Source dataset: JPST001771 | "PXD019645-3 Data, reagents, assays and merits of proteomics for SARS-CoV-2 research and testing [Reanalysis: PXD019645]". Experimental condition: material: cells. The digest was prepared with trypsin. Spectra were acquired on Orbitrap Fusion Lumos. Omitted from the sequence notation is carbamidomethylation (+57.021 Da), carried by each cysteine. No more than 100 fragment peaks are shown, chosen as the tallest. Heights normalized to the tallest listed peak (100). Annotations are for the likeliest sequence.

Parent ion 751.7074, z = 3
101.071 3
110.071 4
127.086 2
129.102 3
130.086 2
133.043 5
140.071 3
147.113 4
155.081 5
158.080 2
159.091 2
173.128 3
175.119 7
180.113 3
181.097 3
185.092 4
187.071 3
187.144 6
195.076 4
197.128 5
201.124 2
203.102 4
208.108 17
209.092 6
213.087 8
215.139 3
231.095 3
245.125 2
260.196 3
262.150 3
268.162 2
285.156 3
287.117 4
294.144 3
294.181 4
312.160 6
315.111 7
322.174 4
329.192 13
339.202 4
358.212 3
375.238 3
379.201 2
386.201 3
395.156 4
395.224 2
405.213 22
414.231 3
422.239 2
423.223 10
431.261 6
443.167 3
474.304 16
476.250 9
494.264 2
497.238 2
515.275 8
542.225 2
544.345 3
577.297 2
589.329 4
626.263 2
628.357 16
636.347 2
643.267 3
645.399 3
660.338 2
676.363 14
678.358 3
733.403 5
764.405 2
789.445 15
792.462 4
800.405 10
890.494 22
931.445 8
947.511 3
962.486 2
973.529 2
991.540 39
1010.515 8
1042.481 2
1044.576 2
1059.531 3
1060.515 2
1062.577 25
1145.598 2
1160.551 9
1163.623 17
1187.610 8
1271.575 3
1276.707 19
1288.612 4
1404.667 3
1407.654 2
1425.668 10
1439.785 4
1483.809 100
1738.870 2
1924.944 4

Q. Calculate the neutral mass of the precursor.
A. Take the m/z, subtract 1.00728, multiply what remains by 3, and you get 2252.100 Da.

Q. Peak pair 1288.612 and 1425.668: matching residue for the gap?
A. Measured gap 137.056 versus residue mass 137.059: a match to histidine (H).

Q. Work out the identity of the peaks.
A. Imm-Q (101.071), Imm-H (110.071), Imm-W (159.091), y(1) (175.119), a(2) (203.102), b(2)-H2O (213.087), b(2) (231.095), y(3) (329.192), b(5)-H2O (497.238), y(4) (515.275), y(5) (628.357), y(7) (800.405), y(8) (931.445), y(17) 2+ (962.486), y(9)-NH3 (1042.481), y(10) (1160.551), y(11)-NH3 (1271.575), y(11) (1288.612), y(12)-H2O (1407.654), y(12) (1425.668)

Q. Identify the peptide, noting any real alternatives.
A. ETVGQSLLHQTQMGDIWPGR [0.99]